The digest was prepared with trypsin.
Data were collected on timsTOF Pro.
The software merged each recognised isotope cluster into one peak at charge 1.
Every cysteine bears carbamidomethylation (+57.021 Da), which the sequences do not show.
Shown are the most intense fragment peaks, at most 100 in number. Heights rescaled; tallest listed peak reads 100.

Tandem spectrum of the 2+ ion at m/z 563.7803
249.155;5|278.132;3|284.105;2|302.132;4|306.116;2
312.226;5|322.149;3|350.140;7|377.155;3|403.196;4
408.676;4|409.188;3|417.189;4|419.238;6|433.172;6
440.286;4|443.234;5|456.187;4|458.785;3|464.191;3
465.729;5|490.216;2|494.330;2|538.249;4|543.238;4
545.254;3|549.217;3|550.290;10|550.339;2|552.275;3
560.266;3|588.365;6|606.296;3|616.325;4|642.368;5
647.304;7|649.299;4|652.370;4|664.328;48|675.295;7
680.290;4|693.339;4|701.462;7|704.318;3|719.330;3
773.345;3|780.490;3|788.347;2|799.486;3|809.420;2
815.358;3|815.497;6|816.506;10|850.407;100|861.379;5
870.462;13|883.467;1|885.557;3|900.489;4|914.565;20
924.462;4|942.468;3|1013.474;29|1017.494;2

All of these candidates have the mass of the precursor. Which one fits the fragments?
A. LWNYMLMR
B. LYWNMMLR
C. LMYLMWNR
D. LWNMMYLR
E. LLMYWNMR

Candidate B.

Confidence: almost certain
Marked peaks: {"y3+": 419.238, "y4+": 550.290, "y5+": 664.328, "y6+": 850.407, "y7+": 1013.474, "y5-NH3+": 647.304, "y6-NH3++": 417.189, "a2+": 249.155, "YWN internal": 464.191, "NMML internal": 490.216}